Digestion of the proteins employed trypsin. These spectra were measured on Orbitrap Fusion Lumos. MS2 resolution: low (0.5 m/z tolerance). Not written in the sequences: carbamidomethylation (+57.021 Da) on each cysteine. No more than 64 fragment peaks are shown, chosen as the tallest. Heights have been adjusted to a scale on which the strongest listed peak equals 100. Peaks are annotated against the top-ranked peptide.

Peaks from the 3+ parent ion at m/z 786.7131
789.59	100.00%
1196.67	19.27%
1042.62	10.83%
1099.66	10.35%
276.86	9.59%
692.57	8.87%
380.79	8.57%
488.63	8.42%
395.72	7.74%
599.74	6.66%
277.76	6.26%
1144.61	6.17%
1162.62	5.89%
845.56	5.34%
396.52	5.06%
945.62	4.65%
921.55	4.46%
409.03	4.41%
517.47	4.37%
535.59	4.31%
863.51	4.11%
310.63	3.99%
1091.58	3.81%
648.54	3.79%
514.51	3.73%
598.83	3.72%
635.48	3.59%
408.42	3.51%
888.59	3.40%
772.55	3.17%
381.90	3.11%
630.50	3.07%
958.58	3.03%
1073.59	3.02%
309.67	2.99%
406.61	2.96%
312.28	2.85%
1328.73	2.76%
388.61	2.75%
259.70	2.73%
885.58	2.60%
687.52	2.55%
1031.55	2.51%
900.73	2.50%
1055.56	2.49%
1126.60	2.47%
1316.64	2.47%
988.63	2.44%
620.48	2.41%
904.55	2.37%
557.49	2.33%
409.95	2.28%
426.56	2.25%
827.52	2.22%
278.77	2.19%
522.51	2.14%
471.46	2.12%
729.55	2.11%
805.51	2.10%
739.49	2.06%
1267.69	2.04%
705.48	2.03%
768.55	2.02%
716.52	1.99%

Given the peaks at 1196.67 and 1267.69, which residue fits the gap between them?
The spacing of 71.02 matches alanine (A), whose residue mass is 71.04.

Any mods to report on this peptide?
Nope.

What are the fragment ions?
488.63 -> y4 or b9++, 635.48 -> y5, 648.54 -> b5, 687.52 -> b6-H2O, 692.57 -> y6, 705.48 -> b6, 789.59 -> y7, 827.52 -> y17++, 845.56 -> b8-H2O, 863.51 -> b8, 888.59 -> y8, 945.62 -> y9, 958.58 -> b9-H2O, 1042.62 -> y10, 1073.59 -> b10-H2O, 1091.58 -> b10, 1099.66 -> y11, 1162.62 -> b11, 1196.67 -> y12, 1267.69 -> y13, 1316.64 -> b13

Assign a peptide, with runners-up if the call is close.
#1 EFEELGGTLDAPGPGVPGFPDTR (confidence 0.99)

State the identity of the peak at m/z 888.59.
Ion y8 is the peak at m/z 888.59: the last 8 residues (VPGFPDTR), charge 1+.

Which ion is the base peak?
Identity of m/z 789.59: y7 - the last 7 residues (PGFPDTR), charge 1+.

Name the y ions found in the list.
y5, y6, y7, y8, y9, y10, y11, y12, y13 and y17.